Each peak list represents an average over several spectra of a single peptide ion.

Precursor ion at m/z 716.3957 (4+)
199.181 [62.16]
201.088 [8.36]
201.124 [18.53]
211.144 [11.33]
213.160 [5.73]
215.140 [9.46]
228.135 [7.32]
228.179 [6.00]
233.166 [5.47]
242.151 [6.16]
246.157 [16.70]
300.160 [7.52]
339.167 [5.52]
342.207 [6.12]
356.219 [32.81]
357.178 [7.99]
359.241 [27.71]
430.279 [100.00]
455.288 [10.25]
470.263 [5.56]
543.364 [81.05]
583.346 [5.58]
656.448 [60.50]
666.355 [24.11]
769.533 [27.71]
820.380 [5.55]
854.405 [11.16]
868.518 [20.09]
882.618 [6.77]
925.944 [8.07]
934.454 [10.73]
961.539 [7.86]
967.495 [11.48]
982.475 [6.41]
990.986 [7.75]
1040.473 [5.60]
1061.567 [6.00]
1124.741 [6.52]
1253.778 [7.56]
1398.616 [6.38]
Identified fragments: 246.157 is y2, 359.241 is y3, 430.279 is y4, 543.364 is y5, 656.448 is y6, 769.533 is y7, 882.618 is y8, 1124.741 is y10, 1253.778 is y11, 868.518 is y15++, 961.539 is y17++, 356.219 is b3, 455.288 is b4, 583.346 is b5, 990.986 is b18++, 982.475 is b18-NH3++, 199.181 is a2, 201.088 is internal AE, 228.135 is internal VQ, 339.167 is internal EVQ-H2O, 342.207 is internal IEV, 357.178 is internal EVQ, 470.263 is internal IEVQ
First choice: IIEVQGTAEGEPFTHEELLILLALAR
Posterior probability: 99%
Chemical formula: C130H212N32O40
Theoretical neutral mass: 2861.5539 Da
Protein: Truncated inactive ribonuclease PH (rph, P0CG19)
Organism: Escherichia coli

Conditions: Species of origin: Escherichia coli. The peptide ions were fragmented by HCD.